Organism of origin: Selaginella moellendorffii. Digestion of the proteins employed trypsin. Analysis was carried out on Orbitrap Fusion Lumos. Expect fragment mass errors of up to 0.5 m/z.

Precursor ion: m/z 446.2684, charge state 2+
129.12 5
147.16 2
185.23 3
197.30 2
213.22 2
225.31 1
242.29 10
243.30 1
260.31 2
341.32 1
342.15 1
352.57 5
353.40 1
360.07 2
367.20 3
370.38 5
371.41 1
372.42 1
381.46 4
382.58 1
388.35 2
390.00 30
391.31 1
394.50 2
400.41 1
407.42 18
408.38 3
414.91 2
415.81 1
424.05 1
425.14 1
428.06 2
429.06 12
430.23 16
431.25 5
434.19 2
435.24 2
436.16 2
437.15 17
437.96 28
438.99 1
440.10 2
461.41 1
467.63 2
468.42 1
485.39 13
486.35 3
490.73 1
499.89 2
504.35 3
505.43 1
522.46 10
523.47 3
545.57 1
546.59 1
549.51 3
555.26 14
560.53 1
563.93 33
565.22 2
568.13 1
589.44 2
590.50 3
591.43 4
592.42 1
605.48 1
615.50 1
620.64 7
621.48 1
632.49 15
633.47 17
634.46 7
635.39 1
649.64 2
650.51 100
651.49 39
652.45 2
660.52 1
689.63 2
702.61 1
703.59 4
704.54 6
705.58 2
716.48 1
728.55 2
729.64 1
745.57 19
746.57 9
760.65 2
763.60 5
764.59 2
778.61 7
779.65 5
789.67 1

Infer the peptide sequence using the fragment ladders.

The precursor at m/z 446.2684, charge 2+, has a neutral mass of 890.522 Da.

y-ion series, C-terminus onward, starting at 19.018 (water plus a proton):
y 407.42: +388.40 = a gap, left open
y 522.46: +115.04 = D
y 650.51: +128.05 = K/Q
y 778.61: +128.10 = K/Q
The gap from the last y ion to the whole peptide (MH+) is 112.92, which corresponds to L/I

Series: b; read from: N-terminus; start: a proton (1.007):
b2 242.29: +241.28 = a mass that would fit K/Q + L/I
b3 370.38: +128.09 = K/Q
b4 485.39: +115.01 = D
b5 632.49: +147.10 = F
b6 745.57: +113.08 = L/I
MH+ - H2O - last b ion: 127.95 = K/Q

We match the spectrum to LKQDFLK, calculated mass 890.523 Da. Note that the steps do not separate L from I or K from Q.

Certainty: secure
Fragment annotation:
| m/z | ion |
|---|---|
| 650.51 | y5 |
| 651.49 | y5 iso1 |
| 390.00 | y6++ |
| 745.57 | b6 |
| 407.42 | y3 |
| 633.47 | y5-NH3 |
| 632.49 | b5 |
| 485.39 | b4 |
| 242.29 | b2 |
| 522.46 | y4 |
| 746.57 | b6 iso1 |
| 778.61 | y6 |
| 634.46 | y5-NH3 iso1 |
| 779.65 | y6 iso1 |
| 370.38 | b3 |
| 486.35 | b4 iso1 |
| 523.47 | y4 iso1 |
| 408.38 | y3 iso1 |
| 504.35 | y4-H2O |
| 371.41 | b3 iso1 |